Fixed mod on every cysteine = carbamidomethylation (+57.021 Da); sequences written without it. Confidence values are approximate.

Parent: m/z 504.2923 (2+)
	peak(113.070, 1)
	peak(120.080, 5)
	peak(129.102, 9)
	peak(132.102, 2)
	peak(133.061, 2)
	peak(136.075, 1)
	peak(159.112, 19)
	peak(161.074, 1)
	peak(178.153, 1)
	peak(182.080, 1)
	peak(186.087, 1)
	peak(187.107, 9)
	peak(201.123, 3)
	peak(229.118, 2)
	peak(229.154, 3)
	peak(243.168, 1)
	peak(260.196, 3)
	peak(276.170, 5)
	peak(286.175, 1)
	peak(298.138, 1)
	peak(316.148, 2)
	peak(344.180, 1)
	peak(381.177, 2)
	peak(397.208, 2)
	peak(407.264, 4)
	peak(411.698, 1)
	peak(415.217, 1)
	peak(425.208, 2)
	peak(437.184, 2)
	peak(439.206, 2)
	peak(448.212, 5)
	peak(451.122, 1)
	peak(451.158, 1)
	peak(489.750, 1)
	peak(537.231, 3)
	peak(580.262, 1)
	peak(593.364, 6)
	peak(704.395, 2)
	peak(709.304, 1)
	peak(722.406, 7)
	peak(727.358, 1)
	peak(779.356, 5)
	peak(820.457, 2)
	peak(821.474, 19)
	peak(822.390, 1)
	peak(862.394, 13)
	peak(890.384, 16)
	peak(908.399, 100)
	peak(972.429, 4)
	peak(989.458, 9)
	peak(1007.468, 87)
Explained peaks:
120.08: immonium F
132.10: y1
159.11: a2
187.11: b2
243.17: y2-NH3
260.20: y2
286.18: b3
298.14: internal VES-H2O
316.15: internal VES
397.21: b4-H2O
407.26: y3
415.22: b4
593.36: y5
704.40: y6-H2O
722.41: y6
821.47: y7
Peptide: SVVESVFKL
Confidence: 99%
Precursor mass error: +0.1 ppm | Matched intensity: 22% | Backbone bonds with an ion: 6 of 8 | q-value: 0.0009 | Protein: Eukaryotic translation initiation factor 6 (EIF6, P56537) | Location: 216-224 | Observed mass: 1006.570 Da | Residues the ladder does not order: S1-V2, S5-V6

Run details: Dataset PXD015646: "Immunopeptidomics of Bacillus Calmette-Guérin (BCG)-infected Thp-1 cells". Recorded for this sample: organism: Homo sapiens infected with Mycobacterium bovis BCG; strain: THP-1; material: macrophage-like cells (PMA-differentiated); treatment: infection with BCG-GFP; extract: HLA class I-bound peptides (W6/32 immunoprecipitation); fraction: pooled odd HPLC fractions. The peptides under study were measured in the absence of a protease digestion step. Data acquired on Orbitrap Fusion Lumos.